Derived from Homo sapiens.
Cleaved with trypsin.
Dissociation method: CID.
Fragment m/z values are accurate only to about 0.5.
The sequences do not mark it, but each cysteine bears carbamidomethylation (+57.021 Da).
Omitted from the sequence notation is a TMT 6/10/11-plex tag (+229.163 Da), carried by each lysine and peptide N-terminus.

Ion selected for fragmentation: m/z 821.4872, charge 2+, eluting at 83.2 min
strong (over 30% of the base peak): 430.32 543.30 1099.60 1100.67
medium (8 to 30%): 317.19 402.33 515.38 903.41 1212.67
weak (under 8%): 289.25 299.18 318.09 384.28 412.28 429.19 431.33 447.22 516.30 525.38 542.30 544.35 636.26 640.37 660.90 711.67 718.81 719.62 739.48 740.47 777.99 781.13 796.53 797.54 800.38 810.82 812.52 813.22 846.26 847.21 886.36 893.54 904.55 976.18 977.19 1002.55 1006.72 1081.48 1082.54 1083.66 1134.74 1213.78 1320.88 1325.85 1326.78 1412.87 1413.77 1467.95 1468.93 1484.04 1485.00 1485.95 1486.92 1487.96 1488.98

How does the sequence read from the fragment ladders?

For precursor m/z 821.4872 and charge 2+: neutral mass 1640.960 Da.

Start at 19.018 (water plus a proton) and follow the y series from the C-terminus:
y(n) 903.41: +884.39 = an open gap
y(n) 1002.55: +99.14 = V
y(n) 1099.60: +97.05 = P
y(n) 1212.67: +113.07 = L/I
y(n) 1325.85: +113.18 = L/I
From the end of the y ladder to the whole peptide (MH+): 316.12 = S with the terminal +229.16

b ions in order from the N-terminus, measured from a proton (1.007):
b1 317.19: +316.18 = S with the terminal +229.16
b2 430.32: +113.13 = L/I
b3 543.30: +112.98 = L/I
b5 739.48: +196.18 = a gap that could be P + V
b6 796.53: +57.05 = G
b7 893.54: +97.01 = P
b8 1006.72: +113.18 = L/I
b9 1134.74: +128.02 = Q
Step from the final b ion to the whole peptide (MH+ - H2O): 489.22 = an open gap

Sequence with mass gaps: SLLPVGPLQ(489.22 Da). I and L are not distinguished.

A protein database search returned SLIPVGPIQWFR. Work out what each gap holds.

- WFR: calculated 489.249, observed 489.22
Peptide mass: 1640.961 Da (calculated).

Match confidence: 0.99
Peaks accounted for: 903.41 (y7) | 1002.55 (y8) | 1099.60 (y9) | 1212.67 (y10) | 1325.85 (y11) | 317.19 (b1) | 430.32 (b2) | 543.30 (b3) | 739.48 (b5) | 796.53 (b6) | 893.54 (b7) | 1006.72 (b8) | 1134.74 (b9) | 1082.54 (y9-NH3) | 412.28 (b2-H2O) | 402.33 (a2) | 515.38 (a3) | 812.52 (precursor-H2O^2) | 431.33 (b2 isotope) | 544.35 (b3 isotope) | 740.47 (b5 isotope) | 797.54 (b6 isotope) | 904.55 (y7 isotope) | 1083.66 (y9-NH3 isotope) | 1100.67 (y9 isotope) | 1213.78 (y10 isotope) | 1326.78 (y11 isotope)